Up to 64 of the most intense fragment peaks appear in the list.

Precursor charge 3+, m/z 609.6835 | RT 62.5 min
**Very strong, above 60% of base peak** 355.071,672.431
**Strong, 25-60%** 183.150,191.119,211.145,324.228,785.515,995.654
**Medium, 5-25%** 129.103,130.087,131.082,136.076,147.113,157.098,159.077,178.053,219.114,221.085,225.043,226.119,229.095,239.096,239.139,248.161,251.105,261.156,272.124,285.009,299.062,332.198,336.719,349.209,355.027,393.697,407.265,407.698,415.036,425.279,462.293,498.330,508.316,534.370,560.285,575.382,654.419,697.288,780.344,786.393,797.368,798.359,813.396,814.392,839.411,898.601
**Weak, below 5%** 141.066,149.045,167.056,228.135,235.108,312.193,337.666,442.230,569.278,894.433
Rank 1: FALNNNGTPILPLLTTK, 99%
Elemental formula: C84H139N21O24
Monoisotopic mass: 1826.0302 Da
Intensity explained: 65%
Bond coverage: 12 of 16
Protein: Thymidylate synthase (FUG_LOCUS257824, A0A4E9DYF5)
Location: 59-75
Species: Gibberella zeae
Precursor neutral mass: 1826.029 Da
Order not shown by the fragments: F1-A2, N6-T8
Assignments:
* 147.113 = y1
* 248.161 = y2
* 349.209 = y3
* 462.293 = y4
* 575.382 = y5
* 672.431 = y6
* 336.719 = y6++
* 785.515 = y7
* 898.601 = y8
* 995.654 = y9
* 498.330 = y9++
* 219.114 = b2
* 332.198 = b3
* 560.285 = b5
* 129.103 = y1-H2O
* 130.087 = y1-NH3
* 654.419 = y6-H2O
* 814.392 = b8-H2O
* 191.119 = a2
* 131.082 = int. GT-CO
* 141.066 = int. GT-H2O
* 159.077 = int. GT
* 183.150 = int. PI-CO
* 211.145 = int. PI
* 228.135 = int. LN
* 229.095 = int. NN
* 312.193 = int. TPI
* 324.228 = int. PIL
* 425.279 = int. TPIL
* 534.370 = int. PILPL

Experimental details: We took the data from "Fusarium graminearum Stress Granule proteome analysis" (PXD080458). Sample: Fusarium graminearum. Recorded for this sample: extract: stress granule-enriched fraction. The proteins underwent trypsin digestion. Acquisition was done on Q Exactive.